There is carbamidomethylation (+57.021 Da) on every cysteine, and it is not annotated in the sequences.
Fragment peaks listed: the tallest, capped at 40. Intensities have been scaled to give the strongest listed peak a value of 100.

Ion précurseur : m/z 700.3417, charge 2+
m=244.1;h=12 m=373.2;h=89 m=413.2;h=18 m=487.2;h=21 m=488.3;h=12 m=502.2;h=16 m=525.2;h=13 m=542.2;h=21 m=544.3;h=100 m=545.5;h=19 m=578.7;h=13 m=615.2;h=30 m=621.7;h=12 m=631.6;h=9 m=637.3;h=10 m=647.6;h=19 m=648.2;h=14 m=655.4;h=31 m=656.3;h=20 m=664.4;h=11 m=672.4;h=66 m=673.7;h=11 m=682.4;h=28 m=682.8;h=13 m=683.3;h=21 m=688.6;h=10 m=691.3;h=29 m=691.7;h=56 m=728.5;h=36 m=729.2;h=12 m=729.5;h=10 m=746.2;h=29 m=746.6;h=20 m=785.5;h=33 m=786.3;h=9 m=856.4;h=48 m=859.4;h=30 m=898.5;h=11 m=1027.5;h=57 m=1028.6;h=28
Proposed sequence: DQEELLQGNPTR (99%)
Precursor error: -3.6 ppm
From protein: PH domain-containing protein (AB1Y20_006145, A0AB34J552)
Residues: 151-162
Species: Prymnesium parvum
Order not shown by the fragments: D1-Q2, P10-R12
Explained peaks:
m/z 373.2: y3
m/z 487.2: y4
m/z 544.3: y5
m/z 672.4: y6
m/z 785.5: y7
m/z 898.5: y8
m/z 578.7: y10^2
m/z 244.1: b2
m/z 502.2: b4
m/z 615.2: b5
m/z 728.5: b6
m/z 856.4: b7
m/z 1027.5: b9 or y9
m/z 691.7: parent-18^2
m/z 545.5: y5+i
m/z 786.3: y7+i

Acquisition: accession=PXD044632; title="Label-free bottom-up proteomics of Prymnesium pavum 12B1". The sample analysed here came from Prymnesium parvum. Conditions of this sample: strain: 12B1; material: lyophilized cell pellet; extract: tryptic peptides (urea/SDS lysate). Proteins were cut into peptides with trypsin. Mass spectrometer: Orbitrap Fusion. Fragmentation method: CID. Fragment masses are of low resolution, good to about 0.5 m/z.